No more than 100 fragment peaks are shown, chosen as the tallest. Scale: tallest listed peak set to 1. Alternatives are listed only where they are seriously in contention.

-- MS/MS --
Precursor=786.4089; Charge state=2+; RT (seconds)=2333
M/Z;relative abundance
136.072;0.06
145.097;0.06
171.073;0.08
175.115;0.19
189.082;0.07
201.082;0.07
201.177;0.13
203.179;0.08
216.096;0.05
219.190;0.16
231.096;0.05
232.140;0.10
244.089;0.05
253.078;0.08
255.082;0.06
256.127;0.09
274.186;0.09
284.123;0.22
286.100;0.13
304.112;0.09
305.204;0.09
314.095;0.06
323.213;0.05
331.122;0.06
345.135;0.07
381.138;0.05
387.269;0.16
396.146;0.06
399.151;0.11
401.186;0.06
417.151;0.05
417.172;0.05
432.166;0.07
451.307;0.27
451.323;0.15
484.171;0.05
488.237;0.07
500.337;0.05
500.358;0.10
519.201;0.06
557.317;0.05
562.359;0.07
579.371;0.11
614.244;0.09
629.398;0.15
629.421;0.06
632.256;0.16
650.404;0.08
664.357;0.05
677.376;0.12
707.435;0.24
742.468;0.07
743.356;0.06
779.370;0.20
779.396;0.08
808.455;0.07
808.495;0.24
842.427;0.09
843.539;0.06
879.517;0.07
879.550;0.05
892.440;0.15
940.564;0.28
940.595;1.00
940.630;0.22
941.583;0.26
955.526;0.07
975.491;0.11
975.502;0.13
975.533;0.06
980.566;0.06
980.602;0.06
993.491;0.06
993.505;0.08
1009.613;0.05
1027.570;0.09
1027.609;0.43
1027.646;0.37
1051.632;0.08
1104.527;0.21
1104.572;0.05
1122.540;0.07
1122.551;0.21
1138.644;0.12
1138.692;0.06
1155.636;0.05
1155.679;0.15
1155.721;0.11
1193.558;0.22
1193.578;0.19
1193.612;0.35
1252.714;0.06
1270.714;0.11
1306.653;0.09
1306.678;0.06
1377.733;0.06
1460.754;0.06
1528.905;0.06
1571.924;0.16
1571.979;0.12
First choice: (+42.01)-ASTDQSPTLEILVR
Confidence in the match: 0.99
Modifications: acetylation on the N-terminus; Share of listed intensity explained: 27%; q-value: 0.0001; From protein: Eukaryotic translation initiation factor 2A (Ahy_A10g049586, A0A445B7I0); Position in protein: 2-15; Precursor neutral mass: 1570.803 Da
Ions assigned: y2+ (274.186), y3+ (387.269), y4+ (500.358), y5+ (629.398), y6+ (742.468), y7+ (843.539), y8+ (940.595), y9+ (1027.609), y10+ (1155.679), y11+ (1270.714), b6+ (632.256), y9-H2O+ (1009.613), y10-NH3+ (1138.644), y11-H2O+ (1252.714), y12-H2O++ (677.376), b3-H2O+ (284.123), b4-H2O+ (399.151), b6-H2O+ (614.244)

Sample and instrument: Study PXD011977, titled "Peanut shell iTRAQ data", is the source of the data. In terms of species, the sample is from Arachis hypogaea. The sample: run type: fraction series; material: shell; extract: high-pH reversed-phase peptide fraction; itraq channels: mixed treatment conditions. Proteins were subjected to digestion with trypsin. Tandem mass spectra were obtained on TripleTOF 5600.